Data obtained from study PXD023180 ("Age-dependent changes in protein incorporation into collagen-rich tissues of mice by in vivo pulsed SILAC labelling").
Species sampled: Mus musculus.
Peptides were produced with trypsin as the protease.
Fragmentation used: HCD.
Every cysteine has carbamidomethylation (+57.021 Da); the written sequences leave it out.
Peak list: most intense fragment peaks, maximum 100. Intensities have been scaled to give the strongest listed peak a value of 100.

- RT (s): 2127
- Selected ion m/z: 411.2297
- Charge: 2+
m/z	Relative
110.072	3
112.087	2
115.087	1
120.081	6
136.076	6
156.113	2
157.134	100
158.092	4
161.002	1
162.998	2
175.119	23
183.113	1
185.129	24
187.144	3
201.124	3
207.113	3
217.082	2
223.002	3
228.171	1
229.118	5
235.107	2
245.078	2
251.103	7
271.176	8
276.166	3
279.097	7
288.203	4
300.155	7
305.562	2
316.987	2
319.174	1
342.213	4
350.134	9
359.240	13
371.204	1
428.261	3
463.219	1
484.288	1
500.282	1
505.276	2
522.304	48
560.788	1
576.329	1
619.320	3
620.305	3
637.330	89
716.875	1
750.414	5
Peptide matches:
- ALDFLSR - 85%
- ALADYIR - 5%
Share of listed intensity explained: 77%
Bond coverage: 4 of 6
From protein: Breast cancer type 2 susceptibility protein homolog (Brca2, P97929)
Species: Mus musculus
Observed mass: 820.445 Da
Interpreted peaks, taking the likeliest candidate: Imm-R-NH3 at 112.087 | Imm-F at 120.081 | a2 at 157.134 | y1-NH3 at 158.092 | y1 at 175.119 | int LS-H2O at 183.113 | b2 at 185.129 | int LS at 201.124 | int LD at 229.118 | b3 at 300.155 | int DFLS at 463.219 | y4-NH3 at 505.276 | y4 at 522.304 | y5-H2O at 619.320 | y5-NH3 at 620.305 | y5 at 637.330 | y6 at 750.414